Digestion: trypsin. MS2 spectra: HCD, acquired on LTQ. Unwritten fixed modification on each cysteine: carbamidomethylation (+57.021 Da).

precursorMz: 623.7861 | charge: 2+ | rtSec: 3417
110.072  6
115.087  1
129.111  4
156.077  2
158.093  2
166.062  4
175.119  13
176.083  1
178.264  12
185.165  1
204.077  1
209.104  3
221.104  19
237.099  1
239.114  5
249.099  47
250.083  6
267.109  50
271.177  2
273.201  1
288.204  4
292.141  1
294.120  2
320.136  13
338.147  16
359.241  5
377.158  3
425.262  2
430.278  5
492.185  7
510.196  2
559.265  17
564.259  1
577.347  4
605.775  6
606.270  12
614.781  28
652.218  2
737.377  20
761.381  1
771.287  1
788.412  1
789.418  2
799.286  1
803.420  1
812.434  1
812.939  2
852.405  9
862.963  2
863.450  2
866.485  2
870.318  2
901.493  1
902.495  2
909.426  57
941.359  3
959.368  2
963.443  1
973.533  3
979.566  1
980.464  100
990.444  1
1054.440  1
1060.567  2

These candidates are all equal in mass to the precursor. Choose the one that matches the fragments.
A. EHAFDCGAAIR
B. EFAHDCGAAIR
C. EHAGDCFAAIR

The answer is EHAGDCFAAIR, option C.

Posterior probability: 99%
Ions assigned: 175.119 y1+, 288.204 y2+, 359.241 y3+, 430.278 y4+, 577.347 y5+, 737.377 y6+, 852.405 y7+, 909.426 y8+, 980.464 y9+, 559.265 y10++, 267.109 b2+, 338.147 b3+, 510.196 b5+, 959.368 b9+, 158.093 y1-NH3+, 271.177 y2-NH3+, 963.443 y9-NH3+, 249.099 b2-H2O+, 320.136 b3-H2O+, 377.158 b4-H2O+, 492.185 b5-H2O+, 652.218 b6-H2O+, 799.286 b7-H2O+, 870.318 b8-H2O+, 941.359 b9-H2O+, 1054.440 b10-H2O+, 239.114 a2+, 614.781 prec-H2O++, 209.104 int HA, 110.072 immonium H